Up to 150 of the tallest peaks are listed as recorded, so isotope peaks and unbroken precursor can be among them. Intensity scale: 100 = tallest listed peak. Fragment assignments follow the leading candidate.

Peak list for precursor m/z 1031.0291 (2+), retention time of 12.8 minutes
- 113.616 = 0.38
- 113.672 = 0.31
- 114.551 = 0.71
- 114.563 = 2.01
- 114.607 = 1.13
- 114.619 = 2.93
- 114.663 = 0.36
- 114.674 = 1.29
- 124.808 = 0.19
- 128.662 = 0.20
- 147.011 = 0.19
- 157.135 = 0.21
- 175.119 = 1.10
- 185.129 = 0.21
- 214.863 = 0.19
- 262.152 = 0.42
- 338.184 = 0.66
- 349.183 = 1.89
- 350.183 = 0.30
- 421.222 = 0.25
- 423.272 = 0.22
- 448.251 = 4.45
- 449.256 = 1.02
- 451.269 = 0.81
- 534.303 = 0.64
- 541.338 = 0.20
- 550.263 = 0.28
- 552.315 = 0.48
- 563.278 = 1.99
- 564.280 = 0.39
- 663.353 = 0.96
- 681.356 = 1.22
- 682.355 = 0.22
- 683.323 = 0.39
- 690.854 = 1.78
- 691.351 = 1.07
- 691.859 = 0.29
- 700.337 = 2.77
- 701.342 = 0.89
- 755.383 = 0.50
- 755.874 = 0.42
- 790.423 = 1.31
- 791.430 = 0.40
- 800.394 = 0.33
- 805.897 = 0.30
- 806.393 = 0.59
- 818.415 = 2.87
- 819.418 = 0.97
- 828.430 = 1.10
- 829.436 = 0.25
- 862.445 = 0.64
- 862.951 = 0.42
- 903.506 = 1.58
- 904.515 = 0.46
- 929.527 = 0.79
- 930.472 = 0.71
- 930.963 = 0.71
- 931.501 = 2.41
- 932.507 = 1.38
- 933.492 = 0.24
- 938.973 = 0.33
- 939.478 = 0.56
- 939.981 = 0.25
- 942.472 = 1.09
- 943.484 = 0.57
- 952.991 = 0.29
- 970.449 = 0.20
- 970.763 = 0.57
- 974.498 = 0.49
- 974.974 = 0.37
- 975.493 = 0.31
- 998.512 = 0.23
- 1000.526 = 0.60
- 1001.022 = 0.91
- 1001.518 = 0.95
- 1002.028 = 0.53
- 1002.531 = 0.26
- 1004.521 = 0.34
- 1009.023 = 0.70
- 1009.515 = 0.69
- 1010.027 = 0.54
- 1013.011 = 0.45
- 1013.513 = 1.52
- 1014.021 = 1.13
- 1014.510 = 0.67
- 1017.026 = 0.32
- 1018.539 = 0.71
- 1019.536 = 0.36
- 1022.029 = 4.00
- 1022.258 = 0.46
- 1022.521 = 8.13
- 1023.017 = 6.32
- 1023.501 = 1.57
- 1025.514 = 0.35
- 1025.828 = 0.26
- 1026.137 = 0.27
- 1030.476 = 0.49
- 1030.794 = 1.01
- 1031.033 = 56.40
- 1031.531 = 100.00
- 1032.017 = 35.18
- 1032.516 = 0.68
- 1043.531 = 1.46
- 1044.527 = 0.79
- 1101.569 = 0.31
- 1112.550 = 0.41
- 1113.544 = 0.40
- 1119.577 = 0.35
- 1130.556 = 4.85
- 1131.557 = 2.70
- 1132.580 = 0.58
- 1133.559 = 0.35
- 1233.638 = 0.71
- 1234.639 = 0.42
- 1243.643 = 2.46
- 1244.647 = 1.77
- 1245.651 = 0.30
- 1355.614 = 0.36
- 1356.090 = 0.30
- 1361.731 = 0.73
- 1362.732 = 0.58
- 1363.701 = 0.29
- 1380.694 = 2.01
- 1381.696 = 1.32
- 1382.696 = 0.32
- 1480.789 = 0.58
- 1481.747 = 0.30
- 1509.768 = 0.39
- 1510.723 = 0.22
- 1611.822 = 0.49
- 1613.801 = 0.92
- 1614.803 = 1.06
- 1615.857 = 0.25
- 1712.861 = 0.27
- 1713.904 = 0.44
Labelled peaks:
1031.53  precursor^2 isotope
1031.03  precursor^2
1022.52  precursor-NH3^2
1023.02  precursor-NH3^2 isotope
1130.56  y10
448.25  y4
1022.03  precursor-H2O^2
818.42  b7
700.34  y6
1131.56  y10 isotope
1243.64  y11
931.50  b8
1380.69  y12
563.28  y5
349.18  y3
690.85  y12^2
1244.65  y11 isotope
903.51  a8
1043.53  y9
932.51  b8 isotope
1381.70  y12 isotope
790.42  a7
681.36  b6
828.43  y7
175.12  y1
942.47  y8
691.35  y12^2 isotope
1614.80  b14 isotope
449.26  y4 isotope
819.42  b7 isotope
663.35  b6-H2O
1613.80  b14
701.34  y6 isotope
451.27  b4
1044.53  y9 isotope
1361.73  b12
1018.54  b9
1233.64  b11
930.47  y16-NH3^2
338.18  b3
534.30  b5-H2O
862.45  y15^2
1000.53  b9-H2O
1480.79  b13-H2O
1362.73  b12 isotope
943.48  y8 isotope
939.48  y16^2 isotope
755.38  y13^2
974.50  y17^2
552.32  b5
904.52  a8 isotope
262.15  y2
1234.64  b11 isotope
862.95  y15^2 isotope
1112.55  y10-H2O
791.43  a7 isotope
1113.54  y10-H2O isotope
1509.77  y13
564.28  y5 isotope
683.32  y6-NH3
1019.54  b9 isotope
1025.51  y9-H2O
1119.58  b10
938.97  y16^2
800.39  b7-H2O
1382.70  y12 2nd isotope
1101.57  b10-H2O
805.90  y14^2
1481.75  b13-NH3
1245.65  y11 2nd isotope
350.18  y3 isotope
691.86  y12^2 2nd isotope
1712.86  b15
829.44  y7 isotope
939.98  y16^2 2nd isotope
682.36  b6 isotope
423.27  a4
185.13  b2
157.14  a2
Candidate peptides:
1. IAH[+15.9949]LTEHLSTNKHDVSSR 90%
Molecular formula: C86H141N29O30 | Calculated mass: 2060.0399 Da | Precursor mass error: +1.8 ppm | Backbone bonds with an ion: 17 of 17 | Source protein: Small ribosomal subunit protein uS15 (rpsO, B2UNB0) | Residues: 31-48 | Observed mass: 2060.044 Da | Residues the ladder does not order: none

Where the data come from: The sample originates from Akkermansia muciniphila ATCC BAA-835. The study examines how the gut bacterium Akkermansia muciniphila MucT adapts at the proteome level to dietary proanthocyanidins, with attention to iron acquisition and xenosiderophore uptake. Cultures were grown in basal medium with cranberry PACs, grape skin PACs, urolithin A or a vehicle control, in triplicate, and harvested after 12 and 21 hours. Proteins were cut into peptides with trypsin. Precursors were fragmented using HCD; instrument: Orbitrap Exploris 480.